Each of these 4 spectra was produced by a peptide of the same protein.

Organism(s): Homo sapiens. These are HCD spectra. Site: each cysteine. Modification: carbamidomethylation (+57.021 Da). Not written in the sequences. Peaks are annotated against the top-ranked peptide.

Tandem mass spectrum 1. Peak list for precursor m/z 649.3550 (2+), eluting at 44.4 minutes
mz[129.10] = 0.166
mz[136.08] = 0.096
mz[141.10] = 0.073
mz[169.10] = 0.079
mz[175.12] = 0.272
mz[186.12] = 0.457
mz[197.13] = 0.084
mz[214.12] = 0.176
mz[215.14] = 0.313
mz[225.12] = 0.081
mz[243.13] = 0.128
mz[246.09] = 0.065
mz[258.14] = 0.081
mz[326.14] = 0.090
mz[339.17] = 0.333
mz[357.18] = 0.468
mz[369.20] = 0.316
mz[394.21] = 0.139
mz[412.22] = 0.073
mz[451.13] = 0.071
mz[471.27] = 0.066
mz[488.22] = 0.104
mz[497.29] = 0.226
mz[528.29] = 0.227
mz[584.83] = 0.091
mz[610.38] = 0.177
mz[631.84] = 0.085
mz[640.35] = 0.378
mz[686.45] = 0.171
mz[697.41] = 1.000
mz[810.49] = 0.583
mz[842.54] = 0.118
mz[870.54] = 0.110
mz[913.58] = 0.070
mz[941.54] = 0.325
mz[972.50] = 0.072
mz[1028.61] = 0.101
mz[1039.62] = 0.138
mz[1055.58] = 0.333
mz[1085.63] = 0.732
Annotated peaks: 175.12 y1 | 186.12 int. KG | 215.14 a2 | 225.12 b2-H2O | 243.13 b2 | 246.09 int. NM | 339.17 b3-H2O | 357.18 b3 | 369.20 y3 | 471.27 y8++ | 488.22 b4 | 497.29 y4 | 528.29 y9++ | 584.83 y10++ | 610.38 y5 | 640.35 precursor-H2O++ | 697.41 y6 | 810.49 y7 | 941.54 y8 | 1055.58 y9
Assignment: ELNMLSLKGHR [very high]

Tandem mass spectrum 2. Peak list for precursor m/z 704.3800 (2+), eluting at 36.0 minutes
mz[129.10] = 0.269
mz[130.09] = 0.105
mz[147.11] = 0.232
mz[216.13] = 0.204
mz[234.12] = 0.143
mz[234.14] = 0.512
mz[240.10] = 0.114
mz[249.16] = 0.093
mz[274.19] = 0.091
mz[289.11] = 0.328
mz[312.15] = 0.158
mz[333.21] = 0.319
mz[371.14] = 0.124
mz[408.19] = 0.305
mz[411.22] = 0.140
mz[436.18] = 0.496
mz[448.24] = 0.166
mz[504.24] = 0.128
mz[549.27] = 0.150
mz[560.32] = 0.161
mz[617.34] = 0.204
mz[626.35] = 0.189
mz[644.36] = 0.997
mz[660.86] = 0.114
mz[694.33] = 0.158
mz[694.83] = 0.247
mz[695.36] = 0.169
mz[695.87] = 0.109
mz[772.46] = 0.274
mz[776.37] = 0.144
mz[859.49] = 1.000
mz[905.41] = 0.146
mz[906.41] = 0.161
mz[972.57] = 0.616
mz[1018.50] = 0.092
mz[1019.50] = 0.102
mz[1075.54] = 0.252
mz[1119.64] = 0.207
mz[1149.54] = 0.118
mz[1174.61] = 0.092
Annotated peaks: 129.10 y1-H2O | 130.09 y1-NH3 | 147.11 y1 | 216.13 y2-H2O | 234.14 y2 | 289.11 b3 | 312.15 int. PVD | 333.21 y3 | 408.19 a4 | 411.22 int. PVDV | 436.18 b4 | 448.24 y4 | 549.27 b5 | 560.32 y10++ | 617.34 y11++ | 626.35 y6-H2O | 644.36 y6 | 660.86 y12++ | 695.87 precursor-NH3++ | 772.46 y7 | 859.49 y8 | 972.57 y9 | 1075.54 b10 | 1119.64 y10 | 1174.61 b11
Assignment: SSNFLSKPVDVSK [very high]

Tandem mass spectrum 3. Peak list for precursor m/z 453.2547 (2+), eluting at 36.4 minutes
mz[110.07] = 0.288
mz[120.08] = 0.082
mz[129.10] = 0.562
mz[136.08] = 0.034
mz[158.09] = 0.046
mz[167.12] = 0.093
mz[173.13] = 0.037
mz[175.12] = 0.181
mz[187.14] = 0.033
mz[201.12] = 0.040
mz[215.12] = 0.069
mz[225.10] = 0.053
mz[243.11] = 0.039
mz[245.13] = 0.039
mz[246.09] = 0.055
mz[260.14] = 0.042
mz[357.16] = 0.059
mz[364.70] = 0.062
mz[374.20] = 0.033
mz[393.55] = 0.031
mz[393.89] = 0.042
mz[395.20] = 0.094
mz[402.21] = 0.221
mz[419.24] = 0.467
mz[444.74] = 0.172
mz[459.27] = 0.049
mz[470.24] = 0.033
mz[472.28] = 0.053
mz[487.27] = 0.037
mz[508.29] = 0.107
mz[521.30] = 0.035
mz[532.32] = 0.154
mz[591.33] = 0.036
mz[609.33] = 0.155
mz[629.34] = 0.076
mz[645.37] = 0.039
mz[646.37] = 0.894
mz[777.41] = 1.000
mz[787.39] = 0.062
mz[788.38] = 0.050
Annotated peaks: 120.08 immonium F | 158.09 y1-NH3 | 175.12 y1 | 243.11 b2-NH3 | 245.13 int. PF | 246.09 int. MN | 260.14 b2 | 357.16 b3-NH3 | 402.21 y3-NH3 | 419.24 y3 | 444.74 precursor-NH3++ | 459.27 a4 | 470.24 b4-NH3 | 487.27 b4 | 532.32 y4 | 629.34 y5-NH3 | 646.37 y5 | 777.41 y6
Assignment: KMNIPFR [very high]

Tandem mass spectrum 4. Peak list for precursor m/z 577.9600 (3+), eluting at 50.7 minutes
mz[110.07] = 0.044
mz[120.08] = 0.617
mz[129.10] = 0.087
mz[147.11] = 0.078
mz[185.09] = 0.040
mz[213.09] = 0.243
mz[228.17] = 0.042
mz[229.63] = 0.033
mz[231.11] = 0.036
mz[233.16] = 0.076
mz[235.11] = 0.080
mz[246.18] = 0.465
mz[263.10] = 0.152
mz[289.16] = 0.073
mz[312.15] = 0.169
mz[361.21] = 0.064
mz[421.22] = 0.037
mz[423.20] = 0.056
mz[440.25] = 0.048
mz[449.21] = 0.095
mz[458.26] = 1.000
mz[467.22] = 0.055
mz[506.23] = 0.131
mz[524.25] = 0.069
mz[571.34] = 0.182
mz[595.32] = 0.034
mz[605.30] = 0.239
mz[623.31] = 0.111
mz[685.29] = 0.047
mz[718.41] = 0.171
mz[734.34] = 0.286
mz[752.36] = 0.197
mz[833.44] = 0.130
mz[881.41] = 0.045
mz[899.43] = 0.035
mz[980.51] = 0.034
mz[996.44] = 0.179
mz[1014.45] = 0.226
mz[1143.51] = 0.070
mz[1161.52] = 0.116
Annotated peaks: 110.07 immonium H | 120.08 immonium F | 129.10 y1-H2O | 147.11 y1 | 213.09 b2-H2O | 228.17 y2-H2O | 229.63 y4++ | 235.11 int. FD-CO | 246.18 y2 | 263.10 int. FD | 312.15 b3-H2O | 361.21 y3 | 423.20 int. HGVE | 440.25 y4-H2O | 449.21 b4-H2O | 458.26 y4 | 467.22 b4 | 506.23 b5-H2O | 524.25 b5 | 571.34 y5 | 595.32 a6 | 605.30 b6-H2O | 623.31 b6 | 718.41 y6 | 734.34 b7-H2O | 752.36 b7 | 833.44 y7 | 881.41 b8-H2O | 899.43 b8 | 980.51 y8 | 996.44 b9-H2O | 1014.45 b9 | 1143.51 b10-H2O | 1161.52 b10
Assignment: ETVHGVEFDFIPDVK [very high]

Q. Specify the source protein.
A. Phosphoserine aminotransferase (PSAT1, Q9Y617).

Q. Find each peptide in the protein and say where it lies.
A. ETVHGVEFDFIPDVK (155-169), SSNFLSKPVDVSK (178-190), KMNIPFR (300-306), ELNMLSLKGHR (326-336).

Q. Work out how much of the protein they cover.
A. They cover 46 of 370 residues (12%).